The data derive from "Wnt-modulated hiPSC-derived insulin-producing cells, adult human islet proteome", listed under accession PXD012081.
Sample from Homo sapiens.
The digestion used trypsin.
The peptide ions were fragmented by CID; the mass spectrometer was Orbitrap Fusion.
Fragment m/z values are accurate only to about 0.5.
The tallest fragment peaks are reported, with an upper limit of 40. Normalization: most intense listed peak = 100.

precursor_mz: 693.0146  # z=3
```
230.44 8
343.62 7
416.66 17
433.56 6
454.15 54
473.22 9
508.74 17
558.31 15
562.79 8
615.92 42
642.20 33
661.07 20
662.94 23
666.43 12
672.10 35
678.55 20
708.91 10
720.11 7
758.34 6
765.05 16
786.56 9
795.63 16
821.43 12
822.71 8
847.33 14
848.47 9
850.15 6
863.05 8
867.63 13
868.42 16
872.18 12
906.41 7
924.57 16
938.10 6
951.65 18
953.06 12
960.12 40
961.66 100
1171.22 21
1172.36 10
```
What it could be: {"(tmt)-LYC(cam)ETC(cam)DK(tmt)LTC(cam)R": 0.99}
Modified residues: a TMT 6/10/11-plex tag on the N-terminus, carbamidomethylation on C3, carbamidomethylation on C6, a TMT 6/10/11-plex tag on K8 and carbamidomethylation on C11
Molecular formula: C81[13C]8H147N21[15N]2O27S3
Monoisotopic mass: 2076.0208 Da
Mass error: +0.6 ppm
Matched intensity: 25%
Bonds covered: 7 of 11
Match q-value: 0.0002
Protein match: Transcription intermediary factor 1-alpha (TRIM24, O15164)
Residues the ladder does not order: L1-Y2, T5-D7, C11-R12
Matched peaks: 906.41 y5, 454.15 y5++, 642.20 y8++, 786.56 y10++, 666.43 b3, 795.63 b4, 765.05 b8++, 821.43 b9++, 872.18 b10++, 863.05 b10-H2O++